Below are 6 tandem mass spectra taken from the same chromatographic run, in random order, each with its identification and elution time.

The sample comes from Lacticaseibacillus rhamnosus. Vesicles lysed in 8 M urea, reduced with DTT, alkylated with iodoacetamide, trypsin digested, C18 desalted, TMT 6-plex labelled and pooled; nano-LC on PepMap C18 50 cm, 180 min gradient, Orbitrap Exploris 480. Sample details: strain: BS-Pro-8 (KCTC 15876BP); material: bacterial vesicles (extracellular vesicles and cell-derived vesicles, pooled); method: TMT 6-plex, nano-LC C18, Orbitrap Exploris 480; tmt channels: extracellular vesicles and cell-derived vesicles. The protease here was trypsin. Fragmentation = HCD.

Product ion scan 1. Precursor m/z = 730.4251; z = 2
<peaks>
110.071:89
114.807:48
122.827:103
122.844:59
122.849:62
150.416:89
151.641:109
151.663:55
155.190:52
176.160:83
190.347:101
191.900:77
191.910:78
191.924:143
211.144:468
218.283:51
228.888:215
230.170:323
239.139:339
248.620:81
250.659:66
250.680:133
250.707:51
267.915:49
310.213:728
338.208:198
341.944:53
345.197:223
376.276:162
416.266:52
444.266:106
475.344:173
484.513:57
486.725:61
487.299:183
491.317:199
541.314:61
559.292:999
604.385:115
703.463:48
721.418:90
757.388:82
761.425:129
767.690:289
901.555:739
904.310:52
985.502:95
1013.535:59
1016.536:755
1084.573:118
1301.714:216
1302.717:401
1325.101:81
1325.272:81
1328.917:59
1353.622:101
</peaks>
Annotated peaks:
376.276: y1
475.344: y2
604.385: y3
901.555: y6
345.197: b1
444.266: b2
559.292: b3
757.388: b5
985.502: b7
1084.573: b8
416.266: a2
721.418: p-H2O^2+
230.170: tag ion
ID: (tmt)-DVDPTVEVK(tmt) (confident)
RT (min): 79.7

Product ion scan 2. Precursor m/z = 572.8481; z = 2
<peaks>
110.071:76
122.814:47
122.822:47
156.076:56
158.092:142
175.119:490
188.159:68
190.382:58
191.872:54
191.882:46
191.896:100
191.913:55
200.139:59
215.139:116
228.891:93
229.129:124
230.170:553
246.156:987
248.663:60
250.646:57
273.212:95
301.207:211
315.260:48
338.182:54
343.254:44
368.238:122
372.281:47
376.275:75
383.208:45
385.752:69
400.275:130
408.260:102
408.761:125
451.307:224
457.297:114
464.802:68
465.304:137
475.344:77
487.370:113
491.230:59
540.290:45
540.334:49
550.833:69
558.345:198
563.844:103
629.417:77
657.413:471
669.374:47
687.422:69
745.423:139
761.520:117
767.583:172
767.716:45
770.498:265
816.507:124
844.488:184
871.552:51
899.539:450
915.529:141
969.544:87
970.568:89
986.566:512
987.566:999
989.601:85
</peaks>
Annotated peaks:
175.119: y1
246.156: y2
745.423: y7
844.488: y8
301.207: b1
400.275: b2
457.297: b3
558.345: b4
657.413: b5
770.498: b6
899.539: b7
970.568: b8
158.092: y1-NH3
229.129: y2-NH3
540.334: b4-H2O
273.212: a1
372.281: a2
629.417: a5
563.844: p-H2O^2+
230.170: tag ion
ID: (tmt)-AVGTVIEAR (confident)
RT (min): 63.8

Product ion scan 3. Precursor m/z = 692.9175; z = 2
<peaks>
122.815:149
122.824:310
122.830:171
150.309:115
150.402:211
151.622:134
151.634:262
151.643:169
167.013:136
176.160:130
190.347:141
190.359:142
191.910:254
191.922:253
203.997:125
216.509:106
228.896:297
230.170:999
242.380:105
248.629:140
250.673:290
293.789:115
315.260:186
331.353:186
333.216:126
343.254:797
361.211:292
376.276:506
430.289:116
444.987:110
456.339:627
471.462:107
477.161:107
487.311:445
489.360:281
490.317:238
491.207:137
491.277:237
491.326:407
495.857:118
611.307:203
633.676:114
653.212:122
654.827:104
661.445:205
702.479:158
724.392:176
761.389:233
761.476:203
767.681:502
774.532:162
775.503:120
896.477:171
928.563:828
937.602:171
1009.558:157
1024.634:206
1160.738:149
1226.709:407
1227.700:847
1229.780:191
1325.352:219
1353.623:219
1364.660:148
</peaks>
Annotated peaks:
376.276: y1
489.360: y2
661.445: y4
774.532: y5
937.602: y6
1024.634: y7
361.211: b1
611.307: b3
724.392: b4
896.477: b6
1009.558: b7
333.216: a1
230.170: tag ion
ID: (tmt)-MSYLTALK(tmt) (confident)
RT (min): 120.5

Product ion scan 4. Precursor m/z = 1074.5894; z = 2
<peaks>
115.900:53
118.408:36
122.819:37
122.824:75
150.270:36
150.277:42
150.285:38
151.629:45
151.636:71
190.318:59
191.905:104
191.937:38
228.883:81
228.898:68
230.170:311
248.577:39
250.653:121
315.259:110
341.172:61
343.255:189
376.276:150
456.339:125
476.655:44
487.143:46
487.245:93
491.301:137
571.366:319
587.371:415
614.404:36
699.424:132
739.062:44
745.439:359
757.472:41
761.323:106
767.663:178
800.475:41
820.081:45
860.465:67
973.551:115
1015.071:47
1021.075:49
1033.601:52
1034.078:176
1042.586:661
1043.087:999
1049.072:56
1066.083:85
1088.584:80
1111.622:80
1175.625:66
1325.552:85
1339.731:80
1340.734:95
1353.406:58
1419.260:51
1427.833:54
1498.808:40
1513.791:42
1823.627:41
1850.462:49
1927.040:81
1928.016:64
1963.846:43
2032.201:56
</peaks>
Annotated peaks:
376.276: y1
587.371: y3
745.439: y5
860.465: y6
973.551: y7
1088.584: y8
343.255: b1
456.339: b2
571.366: b3
699.424: b4
800.475: b5
1175.625: b8
1042.586: b7-H2O
1111.622: b8-CH4SO
1339.731: b10-CH4SO
315.259: a1
230.170: tag ion
1340.734: b10-CH4SO M+1
ID: (tmt)-LIDQTM(ox)IDLDGTPNK(tmt) (confident)
RT (min): 134.4

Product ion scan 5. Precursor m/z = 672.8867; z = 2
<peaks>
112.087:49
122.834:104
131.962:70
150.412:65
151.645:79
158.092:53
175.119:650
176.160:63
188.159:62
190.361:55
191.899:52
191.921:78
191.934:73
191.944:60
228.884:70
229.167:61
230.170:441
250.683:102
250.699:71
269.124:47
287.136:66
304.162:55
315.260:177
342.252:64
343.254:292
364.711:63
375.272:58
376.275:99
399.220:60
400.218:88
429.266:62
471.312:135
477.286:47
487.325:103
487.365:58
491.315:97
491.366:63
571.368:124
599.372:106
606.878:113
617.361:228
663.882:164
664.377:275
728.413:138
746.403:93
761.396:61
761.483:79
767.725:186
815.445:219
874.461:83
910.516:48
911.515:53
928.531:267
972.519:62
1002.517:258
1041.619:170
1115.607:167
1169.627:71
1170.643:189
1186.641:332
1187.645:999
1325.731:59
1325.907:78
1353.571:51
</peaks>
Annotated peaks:
175.119: y1
304.162: y2
617.361: y5
746.403: y6
874.461: y7
1002.517: y8
343.254: b1
471.312: b2
599.372: b3
728.413: b4
815.445: b5
928.531: b6
1041.619: b7
158.092: y1-NH3
287.136: y2-NH3
400.218: y3-NH3
910.516: b6-H2O
315.260: a1
663.882: p-H2O^2+
664.377: p-NH3^2+
112.087: Imm-R-NH3
230.170: tag ion
911.515: b6-H2O M+1
ID: (tmt)-LQQESIIER (confident)
RT (min): 72.3

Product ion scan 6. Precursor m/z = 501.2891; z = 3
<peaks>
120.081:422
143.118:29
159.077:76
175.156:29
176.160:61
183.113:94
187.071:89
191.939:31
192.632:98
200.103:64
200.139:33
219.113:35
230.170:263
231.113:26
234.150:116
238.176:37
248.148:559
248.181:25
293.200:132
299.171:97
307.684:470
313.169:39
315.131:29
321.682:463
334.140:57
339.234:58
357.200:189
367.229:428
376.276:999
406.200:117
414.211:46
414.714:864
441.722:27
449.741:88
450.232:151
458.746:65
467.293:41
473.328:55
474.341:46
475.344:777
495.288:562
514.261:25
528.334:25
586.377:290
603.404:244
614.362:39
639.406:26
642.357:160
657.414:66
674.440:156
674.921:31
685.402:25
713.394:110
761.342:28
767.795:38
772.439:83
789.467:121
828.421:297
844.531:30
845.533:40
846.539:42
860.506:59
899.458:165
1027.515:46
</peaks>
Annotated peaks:
376.276: y1
475.344: y2
238.176: y2^2+
603.404: y3
674.440: y4
789.467: y5
860.506: y6
367.229: b1
495.288: b2
248.148: b2^2+
642.357: b3
321.682: b3^2+
713.394: b4
357.200: b4^2+
828.421: b5
414.714: b5^2+
899.458: b6
450.232: b6^2+
1027.515: b7
514.261: b7^2+
586.377: y3-NH3
657.414: y4-NH3
772.439: y5-NH3
313.169: b3-NH3^2+
406.200: b5-NH3^2+
441.722: b6-NH3^2+
339.234: a1
467.293: a2
614.362: a3
685.402: a4
159.077: internal-AD-CO
187.071: internal-AD
200.103: internal-AQ
219.113: internal-FA
299.171: internal-AQV
315.131: internal-DAQ
334.140: internal-FAD
120.081: Imm-F
230.170: tag ion
ID: (tmt)-HQFADAQVK(tmt) (confident)
RT (min): 43.4